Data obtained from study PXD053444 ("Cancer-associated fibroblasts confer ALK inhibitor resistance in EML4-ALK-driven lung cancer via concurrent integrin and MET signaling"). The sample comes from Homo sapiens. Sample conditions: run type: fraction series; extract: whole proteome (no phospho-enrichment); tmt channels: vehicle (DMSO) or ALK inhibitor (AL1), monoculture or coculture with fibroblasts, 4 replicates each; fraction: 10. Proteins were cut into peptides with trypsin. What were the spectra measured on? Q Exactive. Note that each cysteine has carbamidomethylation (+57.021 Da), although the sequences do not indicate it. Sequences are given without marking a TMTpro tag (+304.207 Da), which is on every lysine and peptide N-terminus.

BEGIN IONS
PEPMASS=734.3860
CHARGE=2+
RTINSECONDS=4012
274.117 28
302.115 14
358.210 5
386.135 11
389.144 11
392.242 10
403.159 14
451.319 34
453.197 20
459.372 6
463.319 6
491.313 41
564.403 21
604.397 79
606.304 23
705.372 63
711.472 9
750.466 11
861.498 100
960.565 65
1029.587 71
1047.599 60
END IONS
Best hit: SVIEQVSWDT 99%
Formula: C59[13C]7H103N13[15N]2O22
Cleavages seen: 6 of 9
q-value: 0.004
Species: Homo sapiens
Explained peaks: 274.117 is internal SW, 302.115 is internal WD, 389.144 is internal SWD, 392.242 is b1, 403.159 is y3-H2O, 463.319 is a2, 491.313 is b2, 604.397 is b3, 861.498 is b5, 960.565 is b6, 1029.587 is b7-H2O, 1047.599 is b7